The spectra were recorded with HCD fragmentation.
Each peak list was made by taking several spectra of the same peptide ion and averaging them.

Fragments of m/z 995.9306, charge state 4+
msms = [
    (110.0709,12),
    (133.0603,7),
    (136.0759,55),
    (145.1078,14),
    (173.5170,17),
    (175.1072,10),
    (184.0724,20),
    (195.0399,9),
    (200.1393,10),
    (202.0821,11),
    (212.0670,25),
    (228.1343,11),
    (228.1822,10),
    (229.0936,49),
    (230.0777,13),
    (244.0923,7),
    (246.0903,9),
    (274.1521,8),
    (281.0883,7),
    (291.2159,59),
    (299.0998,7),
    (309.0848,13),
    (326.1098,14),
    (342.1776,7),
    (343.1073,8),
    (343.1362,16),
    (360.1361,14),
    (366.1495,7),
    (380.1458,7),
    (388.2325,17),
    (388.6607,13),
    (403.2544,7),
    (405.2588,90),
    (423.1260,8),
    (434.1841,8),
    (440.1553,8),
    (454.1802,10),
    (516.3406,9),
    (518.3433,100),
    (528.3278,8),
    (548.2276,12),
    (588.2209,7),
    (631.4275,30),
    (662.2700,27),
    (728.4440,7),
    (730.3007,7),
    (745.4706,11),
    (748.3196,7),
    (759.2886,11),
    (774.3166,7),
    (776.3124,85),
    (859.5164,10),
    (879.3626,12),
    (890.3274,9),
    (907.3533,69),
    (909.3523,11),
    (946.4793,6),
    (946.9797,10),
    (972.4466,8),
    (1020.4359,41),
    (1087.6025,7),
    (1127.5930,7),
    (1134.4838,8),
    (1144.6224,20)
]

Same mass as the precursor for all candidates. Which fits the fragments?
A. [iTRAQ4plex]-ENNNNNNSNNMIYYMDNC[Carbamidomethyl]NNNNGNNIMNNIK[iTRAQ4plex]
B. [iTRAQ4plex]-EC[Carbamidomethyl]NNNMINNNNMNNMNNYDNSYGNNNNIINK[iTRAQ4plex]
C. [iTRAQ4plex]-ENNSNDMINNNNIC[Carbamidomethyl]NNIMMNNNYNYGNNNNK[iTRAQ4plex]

[iTRAQ4plex]-EC[Carbamidomethyl]NNNMINNNNMNNMNNYDNSYGNNNNIINK[iTRAQ4plex], option B.

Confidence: very high
Peaks accounted for:
  136.08 immonium Y
  145.11 cleaved tag
  184.07 internal-NS-H2O
  200.14 internal-IN-CO
  202.08 internal-NS
  228.13 internal-IN
  229.09 internal-NN
  230.08 internal-DN
  246.09 internal-NM
  274.15 b1
  291.22 y1
  342.18 internal-INN
  343.14 internal-NNN
  360.14 internal-NNM
  388.23 y2-NH3
  405.26 y2
  434.18 b2
  518.34 y3
  548.23 b3
  631.43 y4
  662.27 b4
  728.44 y5-NH3
  745.47 y5
  748.32 a5
  759.29 b5-NH3
  776.31 b5
  859.52 y6
  879.36 a6
  890.33 b6-NH3
  907.35 b6
  1020.44 b7
  1087.60 y8
  1127.59 y9-NH3
  1134.48 b8
  1144.62 y9